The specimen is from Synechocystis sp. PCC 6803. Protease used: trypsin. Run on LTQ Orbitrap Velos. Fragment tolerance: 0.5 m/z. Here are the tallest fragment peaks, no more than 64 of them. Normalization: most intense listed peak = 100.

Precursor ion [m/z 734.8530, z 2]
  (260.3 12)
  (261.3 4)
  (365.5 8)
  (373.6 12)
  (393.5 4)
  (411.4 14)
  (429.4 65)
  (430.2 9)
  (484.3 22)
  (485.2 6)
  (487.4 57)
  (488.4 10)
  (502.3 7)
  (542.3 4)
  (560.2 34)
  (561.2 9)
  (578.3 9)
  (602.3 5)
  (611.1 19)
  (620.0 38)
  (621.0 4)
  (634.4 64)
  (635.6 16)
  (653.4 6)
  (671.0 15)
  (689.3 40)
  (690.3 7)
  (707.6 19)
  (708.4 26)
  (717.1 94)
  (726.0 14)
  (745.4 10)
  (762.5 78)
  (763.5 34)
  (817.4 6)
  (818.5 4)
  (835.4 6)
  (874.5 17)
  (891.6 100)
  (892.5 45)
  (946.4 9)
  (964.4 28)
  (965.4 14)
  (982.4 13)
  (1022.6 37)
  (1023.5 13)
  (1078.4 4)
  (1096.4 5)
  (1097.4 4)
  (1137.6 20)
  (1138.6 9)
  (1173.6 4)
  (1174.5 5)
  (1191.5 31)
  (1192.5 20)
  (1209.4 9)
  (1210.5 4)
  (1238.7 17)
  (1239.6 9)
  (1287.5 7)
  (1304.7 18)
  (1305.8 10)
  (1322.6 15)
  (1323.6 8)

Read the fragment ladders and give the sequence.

The 2+ precursor ion, m/z 734.8530, has neutral mass 1467.691 Da.

In the y series, reading runs from the C-terminus and begins at water plus a proton (19.018):
y2 260.3: +241.3 = a gap that fits K/Q + L/I (order open)
y4 487.4: +227.1 = a gap that fits A + R, or K/Q + V, or L/I + N (order open)
y5 634.4: +147.0 = F
y6 762.5: +128.1 = K/Q
y7 891.6: +129.1 = E
y8 1022.6: +131.0 = M
y9 1137.6: +115.0 = D
y10 1238.7: +101.1 = T
Last y -> MH+ (whole peptide): 230.0 = a gap that fits D + D, or E + T, or M + V (order open)

The b ladder begins at 1.007 (a proton) and is read from the N-terminus:
b? 578.3: +577.3 = an unread stretch
b? 835.4: +257.1 = a gap that fits A + W, or E + K/Q, or R + T (order open)
b? 982.4: +147.0 = F
b? 1096.4: +114.0 = N
b? 1209.4: +113.0 = L/I
b? 1322.6: +113.2 = L/I
Whole peptide (MH+, less water) minus the last b ion: 128.1 = K/Q

From these steps alone: {230.0}TDME(K/Q)FNLL(K/Q). Mass does not tell L from I, so L stands for either.

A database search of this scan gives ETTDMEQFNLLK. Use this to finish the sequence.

230.0 Da is ET, whose residues add up to 230.090.
Peptide mass: 1467.692 Da (calculated).

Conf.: 99%
Identified fragments:
260.3,y2
487.4,y4
488.4,y4 iso1
560.2,b5-H2O
561.2,b5-H2O iso1
578.3,b5
611.1,y10-H2O(2+)
620.0,y10(2+)
634.4,y5
635.6,y5 iso1
689.3,b6-H2O
690.3,b6-H2O iso1
726.0,precursor-H2O(2+)
745.4,y6-NH3
762.5,y6
763.5,y6 iso1
817.4,b7-H2O
835.4,b7
874.5,y7-NH3
891.6,y7
892.5,y7 iso1
964.4,b8-H2O
982.4,b8
1022.6,y8
1023.5,y8 iso1
1078.4,b9-H2O
1096.4,b9
1097.4,b9 iso1
1137.6,y9
1138.6,y9 iso1
1191.5,b10-H2O
1209.4,b10
1210.5,b10 iso1
1238.7,y10
1239.6,y10 iso1
1304.7,b11-H2O
1305.8,b11-H2O iso1
1322.6,b11
1323.6,b11 iso1